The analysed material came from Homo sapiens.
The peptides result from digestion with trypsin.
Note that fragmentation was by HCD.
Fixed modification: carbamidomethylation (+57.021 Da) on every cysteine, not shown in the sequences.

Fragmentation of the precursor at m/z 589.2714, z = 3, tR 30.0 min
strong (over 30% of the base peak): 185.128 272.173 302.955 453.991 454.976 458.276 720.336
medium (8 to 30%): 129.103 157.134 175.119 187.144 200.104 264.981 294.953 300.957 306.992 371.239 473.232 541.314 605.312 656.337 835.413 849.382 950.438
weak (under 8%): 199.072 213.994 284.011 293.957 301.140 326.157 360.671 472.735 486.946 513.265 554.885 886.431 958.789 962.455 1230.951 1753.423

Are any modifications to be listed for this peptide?
Yes, this peptide has oxidation on M12.

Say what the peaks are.
mz,ion
157.134,a2
175.119,y1
185.128,b2
200.104,int. AQ
272.173,y2
360.671,y6++
371.239,y3
458.276,y4
513.265,b5
541.314,y5-CH4SO
605.312,y5
656.337,y6-CH4SO
720.336,y6
849.382,y7
886.431,y8-CH4SO
950.438,y8

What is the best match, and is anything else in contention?
LAAQESSETEDM(ox)SVPR
Confidence in the match: 99%

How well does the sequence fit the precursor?
We calculate m/z 589.2685, so the error is +5.0 ppm.

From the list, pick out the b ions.
b2 and b5.